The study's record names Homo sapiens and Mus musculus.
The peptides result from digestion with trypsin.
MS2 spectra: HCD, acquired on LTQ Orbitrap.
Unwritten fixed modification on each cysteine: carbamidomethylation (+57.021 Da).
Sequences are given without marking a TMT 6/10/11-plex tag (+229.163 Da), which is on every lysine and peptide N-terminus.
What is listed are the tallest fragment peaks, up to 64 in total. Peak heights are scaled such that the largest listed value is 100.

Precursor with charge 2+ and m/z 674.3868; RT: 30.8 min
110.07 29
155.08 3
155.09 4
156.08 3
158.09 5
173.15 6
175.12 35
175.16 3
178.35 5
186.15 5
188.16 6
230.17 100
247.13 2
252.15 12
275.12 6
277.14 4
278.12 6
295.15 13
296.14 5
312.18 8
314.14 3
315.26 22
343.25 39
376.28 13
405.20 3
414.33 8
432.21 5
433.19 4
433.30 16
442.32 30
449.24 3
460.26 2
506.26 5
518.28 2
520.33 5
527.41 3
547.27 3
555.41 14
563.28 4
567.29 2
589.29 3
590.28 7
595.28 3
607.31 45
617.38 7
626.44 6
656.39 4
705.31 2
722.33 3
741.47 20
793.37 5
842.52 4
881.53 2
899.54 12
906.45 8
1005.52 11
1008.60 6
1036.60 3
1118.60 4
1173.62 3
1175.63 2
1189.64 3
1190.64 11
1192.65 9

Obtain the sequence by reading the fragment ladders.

Precursor (2+) at m/z 674.3868: neutral mass 1346.759 Da.

Stepping through the y ions from the C-terminus, beginning from water plus a proton (19.018):
y1 175.12: +156.10 = R
y2 312.18: +137.06 = H
y3 449.24: +137.06 = H
y4 506.26: +57.02 = G
y5 607.31: +101.05 = T
y6 722.33: +115.02 = D
y7 793.37: +71.04 = A
y8 906.45: +113.08 = L/I
y9 1005.52: +99.07 = V
The gap from the last y ion to the whole peptide (MH+) is 342.25, which corresponds to L/I with the terminal +229.16

b ions: N-terminus first, starting mass one proton (1.007):
b1 343.25: +342.24 = L/I with the terminal +229.16
b2 442.32: +99.07 = V
b3 555.41: +113.09 = L/I
b4 626.44: +71.03 = A
b5 741.47: +115.03 = D
b6 842.52: +101.05 = T
b7 899.54: +57.02 = G
b8 1036.60: +137.06 = H
Delta mass, final b ion to full peptide (MH+ minus water): 293.16 = perhaps H + R (order unknown)

Answer: the peptide is LVIADTGHHR, with calculated mass 1346.762 Da. These steps cannot tell L from I.

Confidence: secure, 99%
Peak assignments:
175.12 y1
312.18 y2
449.24 y3
506.26 y4
607.31 y5
722.33 y6
793.37 y7
906.45 y8
1005.52 y9
343.25 b1
442.32 b2
555.41 b3
626.44 b4
741.47 b5
842.52 b6
899.54 b7
1036.60 b8
158.09 y1-NH3
295.15 y2-NH3
432.21 y3-NH3
589.29 y5-H2O
590.28 y5-NH3
705.31 y6-NH3
881.53 b7-H2O
315.26 a1
414.33 a2
527.41 a3
1008.60 a8
247.13 internal HH-CO
275.12 internal HH
278.12 internal TGH-H2O
296.14 internal TGH
433.19 internal TGHH
110.07 immonium H
230.17 cleaved tag